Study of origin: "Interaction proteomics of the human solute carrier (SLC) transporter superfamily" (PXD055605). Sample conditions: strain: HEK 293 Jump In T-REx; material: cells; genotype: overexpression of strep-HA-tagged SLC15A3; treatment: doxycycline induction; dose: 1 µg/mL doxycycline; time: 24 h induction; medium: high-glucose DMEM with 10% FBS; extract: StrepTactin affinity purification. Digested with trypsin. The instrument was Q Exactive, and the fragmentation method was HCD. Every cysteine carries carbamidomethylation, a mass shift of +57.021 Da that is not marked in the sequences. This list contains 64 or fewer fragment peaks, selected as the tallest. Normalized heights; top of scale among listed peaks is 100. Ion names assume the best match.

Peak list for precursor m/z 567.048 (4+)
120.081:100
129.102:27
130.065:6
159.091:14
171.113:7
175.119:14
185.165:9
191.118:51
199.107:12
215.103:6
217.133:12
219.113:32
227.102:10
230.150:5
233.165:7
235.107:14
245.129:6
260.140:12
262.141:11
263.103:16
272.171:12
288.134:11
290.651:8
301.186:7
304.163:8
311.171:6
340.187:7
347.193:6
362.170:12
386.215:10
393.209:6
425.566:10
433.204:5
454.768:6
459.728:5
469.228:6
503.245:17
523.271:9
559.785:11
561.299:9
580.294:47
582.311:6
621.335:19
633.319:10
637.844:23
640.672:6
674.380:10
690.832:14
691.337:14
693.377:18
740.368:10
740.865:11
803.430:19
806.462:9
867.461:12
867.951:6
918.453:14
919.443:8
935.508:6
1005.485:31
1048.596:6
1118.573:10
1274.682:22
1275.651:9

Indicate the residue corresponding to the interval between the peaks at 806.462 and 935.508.
The match is glutamate (E): gap 129.046, residue mass 129.043.

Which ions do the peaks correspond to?
175.119 y(1) +R, 272.171 y(2) +P, 386.215 y(3) +N, 523.271 y(4) +H, 262.141 y(4)++, 580.294 y(5) +G, 290.651 y(5)++, 693.377 y(6) +L, 347.193 y(6)++, 806.462 y(7) +L, 935.508 y(8) +E, 1048.596 y(9) +L, 1274.682 y(11) +PE, 637.844 y(11)++, 425.566 y(11)+++, 867.461 y(15)++, 640.672 y(16)+++ +W, 245.129 b(2) +FP, 217.133 a(2), 171.113 int LG, 199.107 int PT, 227.102 int PE, 230.150 int TK, 260.140 int TW-CO, 288.134 int TW, 340.187 int PEL, 469.228 int PELE, 582.311 int PELEL, 120.081 imm. F, 159.091 imm. W

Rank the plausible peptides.
FPTWETTKPELELLGHNPR
ID confidence: secure
Other contenders: n/a

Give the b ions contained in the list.
b2.